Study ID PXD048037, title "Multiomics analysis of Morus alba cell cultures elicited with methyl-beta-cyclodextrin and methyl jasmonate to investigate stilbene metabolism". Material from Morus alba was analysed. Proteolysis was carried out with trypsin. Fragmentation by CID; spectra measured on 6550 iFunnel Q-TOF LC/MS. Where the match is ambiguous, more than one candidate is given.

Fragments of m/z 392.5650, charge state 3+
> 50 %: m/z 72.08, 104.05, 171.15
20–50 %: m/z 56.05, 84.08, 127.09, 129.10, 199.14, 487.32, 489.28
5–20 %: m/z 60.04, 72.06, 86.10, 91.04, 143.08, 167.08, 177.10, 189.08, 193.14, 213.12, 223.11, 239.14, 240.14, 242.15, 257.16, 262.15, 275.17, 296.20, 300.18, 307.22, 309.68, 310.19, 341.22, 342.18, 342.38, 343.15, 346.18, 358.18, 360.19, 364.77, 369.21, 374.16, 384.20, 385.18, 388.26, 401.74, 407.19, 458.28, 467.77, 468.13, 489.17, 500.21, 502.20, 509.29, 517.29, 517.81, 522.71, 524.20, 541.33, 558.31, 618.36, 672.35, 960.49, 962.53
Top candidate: VVSTK(+43.01)MVLQK, probable
Modifications: carbamylation on K5
Chemical formula: C51H94N14O15S
Theoretical neutral mass: 1174.6744 Da
Backbone bonds with an ion: 5 of 9
Protein: Single-stranded DNA binding protein Ssb-like OB fold domain-containing protein (L484_027775, W9RCR1)
Residues: 32-41
Order not shown by the fragments: S3-K5, Q9-K10
Annotated peaks:
  60.04 Imm-S
  72.08 Imm-V
  84.08 Imm-K-NH3
  86.10 Imm-L/I
  104.05 Imm-M
  129.10 y1-H2O
  171.15 a2
  199.14 b2
  257.16 y2-H2O
  275.17 y2
  309.68 y5 2+
  341.22 int VLQ
  360.19 int STK(+43.01)
  369.21 b4-H2O
  388.26 y3
  487.32 y4
  489.28 y8 2+
  558.31 b5
  618.36 y5